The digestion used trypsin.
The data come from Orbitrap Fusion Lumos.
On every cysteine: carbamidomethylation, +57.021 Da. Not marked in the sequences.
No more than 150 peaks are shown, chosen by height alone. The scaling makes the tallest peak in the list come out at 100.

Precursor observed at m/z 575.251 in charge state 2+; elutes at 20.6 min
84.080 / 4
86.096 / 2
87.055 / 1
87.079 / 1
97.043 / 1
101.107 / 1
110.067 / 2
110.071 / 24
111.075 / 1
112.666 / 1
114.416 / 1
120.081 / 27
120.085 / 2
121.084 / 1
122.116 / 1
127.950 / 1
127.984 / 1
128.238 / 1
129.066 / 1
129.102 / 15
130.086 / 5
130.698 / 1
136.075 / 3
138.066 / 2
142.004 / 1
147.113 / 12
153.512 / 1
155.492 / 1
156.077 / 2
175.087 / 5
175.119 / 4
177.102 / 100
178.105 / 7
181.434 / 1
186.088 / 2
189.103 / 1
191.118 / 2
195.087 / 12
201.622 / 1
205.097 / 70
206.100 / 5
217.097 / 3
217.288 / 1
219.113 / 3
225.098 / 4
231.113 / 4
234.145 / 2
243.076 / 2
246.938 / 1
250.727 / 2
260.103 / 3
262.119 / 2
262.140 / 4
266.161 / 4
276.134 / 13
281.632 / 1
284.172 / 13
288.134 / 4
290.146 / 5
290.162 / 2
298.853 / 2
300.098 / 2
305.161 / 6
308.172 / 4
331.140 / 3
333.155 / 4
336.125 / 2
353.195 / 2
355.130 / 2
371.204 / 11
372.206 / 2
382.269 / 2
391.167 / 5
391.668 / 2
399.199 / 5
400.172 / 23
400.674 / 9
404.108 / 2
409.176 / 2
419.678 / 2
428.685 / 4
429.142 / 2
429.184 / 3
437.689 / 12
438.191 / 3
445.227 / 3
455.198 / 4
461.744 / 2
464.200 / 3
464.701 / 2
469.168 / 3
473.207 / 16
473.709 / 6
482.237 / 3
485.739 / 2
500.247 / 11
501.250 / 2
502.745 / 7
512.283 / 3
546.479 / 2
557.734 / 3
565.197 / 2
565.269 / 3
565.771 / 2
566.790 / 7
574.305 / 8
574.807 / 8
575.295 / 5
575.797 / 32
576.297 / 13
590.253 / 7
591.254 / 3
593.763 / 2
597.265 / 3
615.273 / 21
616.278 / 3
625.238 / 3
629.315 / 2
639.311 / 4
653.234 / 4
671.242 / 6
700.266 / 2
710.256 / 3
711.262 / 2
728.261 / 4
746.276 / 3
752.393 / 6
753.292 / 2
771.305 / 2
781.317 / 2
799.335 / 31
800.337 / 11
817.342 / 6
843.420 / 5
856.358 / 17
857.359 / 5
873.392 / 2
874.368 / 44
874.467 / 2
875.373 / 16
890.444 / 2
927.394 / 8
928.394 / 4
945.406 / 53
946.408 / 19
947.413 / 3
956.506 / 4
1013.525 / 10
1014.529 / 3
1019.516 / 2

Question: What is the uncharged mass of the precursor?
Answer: From (m/z − 1.00728) × 2 we get 1148.487 Da.

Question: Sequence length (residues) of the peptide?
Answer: It contains 10 residues.

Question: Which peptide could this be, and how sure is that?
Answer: GFAGW(+15.99)DESHK
Conf.: strong, 90%
Alternatives: none found

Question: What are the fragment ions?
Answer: 84.080 [immonium K-NH3] | 101.107 [immonium K] | 110.071 [immonium H] | 111.075 [immonium H iso1] | 120.081 [immonium F] | 121.084 [immonium F iso1] | 129.066 [int AG] | 129.102 [y1-H2O] | 130.086 [y1-NH3] | 147.113 [y1] | 177.102 [a2] | 178.105 [a2 iso1] | 191.118 [int FA-CO] | 205.097 [b2] | 206.100 [b2 iso1] | 219.113 [int FA] | 225.098 [int SH] | 260.103 [int GW(+15.99)] | 266.161 [y2-H2O] | 276.134 [b3] | 284.172 [y2] | 305.161 [a4] | 331.140 [int AGW(+15.99)] | 333.155 [b4] | 353.195 [y3-H2O] | 371.204 [y3] | 372.206 [y3 iso1] | 400.172 [y6-H2O²⁺] | 400.674 [y6-H2O²⁺ iso1] | 409.176 [y6²⁺] | 428.685 [y7-H2O²⁺] | 429.184 [y7-H2O²⁺ iso1] | 437.689 [y7²⁺] | 438.191 [y7²⁺ iso1] | 464.200 [y8-H2O²⁺] | 464.701 [y8-H2O²⁺ iso1] | 469.168 [int DESH] | 473.207 [y8²⁺] | 473.709 [y8²⁺ iso1] | 482.237 [y4-H2O] | 500.247 [y4] | 501.250 [y4 iso1] | 597.265 [y5-H2O] | 615.273 [y5] | 616.278 [y5 iso1] | 799.335 [y6-H2O] | 800.337 [y6-H2O iso1] | 817.342 [y6] | 856.358 [y7-H2O] | 857.359 [y7-H2O iso1] | 874.368 [y7] | 875.373 [y7 iso1] | 927.394 [y8-H2O] | 928.394 [y8-H2O iso1] | 945.406 [y8] | 946.408 [y8 iso1] | 947.413 [y8 iso2]

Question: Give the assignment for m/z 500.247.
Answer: The peak at m/z 500.247 is the ion y4, which here means the last 4 residues (ESHK), charge 1+.

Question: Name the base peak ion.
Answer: m/z 177.102 is due to a2, that is, the first 2 residues (GF), charge 1+, minus CO.

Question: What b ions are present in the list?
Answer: b2, b3 and b4.